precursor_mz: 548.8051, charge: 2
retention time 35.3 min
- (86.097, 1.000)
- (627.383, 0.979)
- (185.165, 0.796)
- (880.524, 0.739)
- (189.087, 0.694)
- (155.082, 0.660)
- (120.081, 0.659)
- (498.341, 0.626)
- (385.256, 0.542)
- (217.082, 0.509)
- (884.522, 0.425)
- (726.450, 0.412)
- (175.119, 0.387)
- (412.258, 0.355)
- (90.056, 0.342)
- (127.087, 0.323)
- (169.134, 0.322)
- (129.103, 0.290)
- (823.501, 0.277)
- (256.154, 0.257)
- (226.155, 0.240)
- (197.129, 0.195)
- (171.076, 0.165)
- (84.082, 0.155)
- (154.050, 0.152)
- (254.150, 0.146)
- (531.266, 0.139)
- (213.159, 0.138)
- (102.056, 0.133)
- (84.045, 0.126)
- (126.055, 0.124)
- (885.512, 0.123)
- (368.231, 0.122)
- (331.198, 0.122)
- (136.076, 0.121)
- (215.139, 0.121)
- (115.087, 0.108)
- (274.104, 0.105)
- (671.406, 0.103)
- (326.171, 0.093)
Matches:
  SEGPVELPLR (0.99)
Modifications: none
Elemental formula: C48H81N13O16
Calculated monoisotopic mass: 1095.5924 Da
Error: +2.9 ppm
Explained intensity: 66%
Backbone bonds with an ion: 7 of 9
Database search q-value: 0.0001
Order taken from the database: S1-E2, P8-L9
Marked peaks:
y_1 175.119
y_3 385.256
y_4 498.341
y_5 627.383
y_6 726.450
y_7 823.501
y_7 2+ 412.258
y_8 880.524
b_2 217.082
b_3 274.104
y_3-NH3 368.231
a_2 189.087
GP-CO internal 127.087
GP internal 155.082
PV-CO internal 169.134
PV internal 197.129
GPV internal 254.150
PVE internal 326.171
imm. E-H2O 84.045
imm. L/I 86.097
imm. E 102.056

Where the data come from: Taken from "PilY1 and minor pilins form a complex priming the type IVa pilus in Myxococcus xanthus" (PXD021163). In terms of species, the sample is from Myxococcus xanthus DK 1622. The proteins underwent trypsin digestion. The experiment used Q Exactive as its mass spectrometer.